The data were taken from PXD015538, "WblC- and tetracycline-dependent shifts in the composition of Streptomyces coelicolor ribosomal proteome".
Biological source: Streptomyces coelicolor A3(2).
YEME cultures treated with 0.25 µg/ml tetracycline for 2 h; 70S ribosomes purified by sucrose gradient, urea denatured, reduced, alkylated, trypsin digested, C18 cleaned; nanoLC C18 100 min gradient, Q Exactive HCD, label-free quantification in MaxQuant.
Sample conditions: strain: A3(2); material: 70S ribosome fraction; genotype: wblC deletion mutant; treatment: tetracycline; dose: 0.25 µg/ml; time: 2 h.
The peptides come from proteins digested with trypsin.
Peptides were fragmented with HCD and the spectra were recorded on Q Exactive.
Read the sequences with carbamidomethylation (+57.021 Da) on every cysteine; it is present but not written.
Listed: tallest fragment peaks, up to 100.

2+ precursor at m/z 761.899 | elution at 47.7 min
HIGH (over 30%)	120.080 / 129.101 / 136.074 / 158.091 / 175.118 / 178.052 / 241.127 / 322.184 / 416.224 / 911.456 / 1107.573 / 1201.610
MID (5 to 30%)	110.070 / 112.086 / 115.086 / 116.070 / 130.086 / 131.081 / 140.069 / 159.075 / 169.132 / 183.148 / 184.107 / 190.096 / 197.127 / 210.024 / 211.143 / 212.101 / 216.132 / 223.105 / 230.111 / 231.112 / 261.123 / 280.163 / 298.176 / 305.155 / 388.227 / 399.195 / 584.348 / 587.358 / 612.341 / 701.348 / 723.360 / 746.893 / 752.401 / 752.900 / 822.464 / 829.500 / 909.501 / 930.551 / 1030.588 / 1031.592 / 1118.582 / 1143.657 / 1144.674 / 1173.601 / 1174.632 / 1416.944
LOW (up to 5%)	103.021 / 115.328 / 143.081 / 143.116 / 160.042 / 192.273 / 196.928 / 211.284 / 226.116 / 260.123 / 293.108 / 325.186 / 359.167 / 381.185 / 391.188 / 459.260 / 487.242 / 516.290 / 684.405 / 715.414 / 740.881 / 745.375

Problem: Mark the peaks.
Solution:
m/z 175.12: y1 +R
m/z 322.18: y2 +F
m/z 911.46: y7
m/z 1107.57: y9 +PV
m/z 159.08: b2 +SA
m/z 260.12: b3 +T
m/z 416.22: b4 +R
m/z 612.34: b6 +PV
m/z 909.50: b9 +PLS
m/z 1201.61: b11 +YE
m/z 158.09: y1-NH3
m/z 305.16: y2-NH3
m/z 399.20: b4-NH3
m/z 131.08: a2
m/z 388.23: a4
m/z 584.35: a6
m/z 752.90: parent-H2O++
m/z 169.13: internal-PV-CO
m/z 183.15: internal-PL-CO
m/z 197.13: internal-PV
m/z 211.14: internal-PL
m/z 280.16: internal-PLS-H2O
m/z 293.11: internal-YE
m/z 298.18: internal-PLS
m/z 112.09: imm R-NH3
m/z 120.08: imm F
m/z 136.07: imm Y

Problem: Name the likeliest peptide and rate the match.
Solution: {"SATRPVPLSYEFR": 0.99}

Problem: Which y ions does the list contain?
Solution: y1, y2, y7 and y9.

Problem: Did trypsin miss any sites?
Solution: No site was missed.